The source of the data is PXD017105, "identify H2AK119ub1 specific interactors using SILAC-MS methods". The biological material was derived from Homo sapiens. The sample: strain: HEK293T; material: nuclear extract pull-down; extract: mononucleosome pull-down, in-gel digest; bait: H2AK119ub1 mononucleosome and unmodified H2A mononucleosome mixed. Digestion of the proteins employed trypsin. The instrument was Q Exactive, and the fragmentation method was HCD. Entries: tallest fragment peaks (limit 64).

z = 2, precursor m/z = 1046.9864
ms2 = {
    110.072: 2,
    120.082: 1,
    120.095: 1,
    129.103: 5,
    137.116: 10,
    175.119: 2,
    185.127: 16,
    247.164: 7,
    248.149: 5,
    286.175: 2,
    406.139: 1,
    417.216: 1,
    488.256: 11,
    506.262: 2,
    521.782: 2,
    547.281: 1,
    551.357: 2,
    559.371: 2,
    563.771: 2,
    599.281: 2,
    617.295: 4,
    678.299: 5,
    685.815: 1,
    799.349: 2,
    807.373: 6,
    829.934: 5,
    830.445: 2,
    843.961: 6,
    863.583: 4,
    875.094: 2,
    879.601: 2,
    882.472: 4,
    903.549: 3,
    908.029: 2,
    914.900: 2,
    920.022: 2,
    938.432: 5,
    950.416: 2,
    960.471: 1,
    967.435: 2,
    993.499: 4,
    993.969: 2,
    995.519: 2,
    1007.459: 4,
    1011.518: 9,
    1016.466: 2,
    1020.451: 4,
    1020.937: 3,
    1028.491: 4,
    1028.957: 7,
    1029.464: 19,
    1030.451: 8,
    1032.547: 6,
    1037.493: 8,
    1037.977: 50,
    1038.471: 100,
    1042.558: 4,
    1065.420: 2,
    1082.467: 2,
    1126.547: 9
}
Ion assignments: 185.13 = y1 +R[Label:13C(6)15N(4)], 286.18 = y2 +T, 417.22 = y3 +M, 488.26 = y4 +A, 617.30 = y5 +E, 882.47 = y7 +VR[Label:13C(6)15N(4)], 1011.52 = y8 +E, 506.26 = y8^2+, 1126.55 = y9 +D, 563.77 = y9^2+, 685.82 = y11^2+ +ED, 914.90 = y15^2+, 967.44 = b8, 599.28 = y5-H2O, 993.50 = y8-H2O, 247.16 = b2-H2O, 248.15 = b2-NH3, 1065.42 = b9-NH3, 1037.98 = prec-H2O^2+, 1038.47 = prec-NH3^2+
Possible peptides:
1. QK[Label:13C(6)15N(2)]NTNEEDDEVR[Label:13C(6)15N(4)]EAMTR[Label:13C(6)15N(4)] | very high
Molecular formula: C62[13C]18H133N17[15N]10O35S
Theoretical neutral mass: 2091.9485 Da
Share of listed intensity explained: 60%
Backbone bonds with an ion: 10 of 16
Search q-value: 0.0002
Source protein: Double-strand break repair protein MRE11 (MRE11, P49959)
Observed mass: 2091.958 Da
Residues the ladder does not order: Q1-K2, N3-E6, E7-D8, V11-R12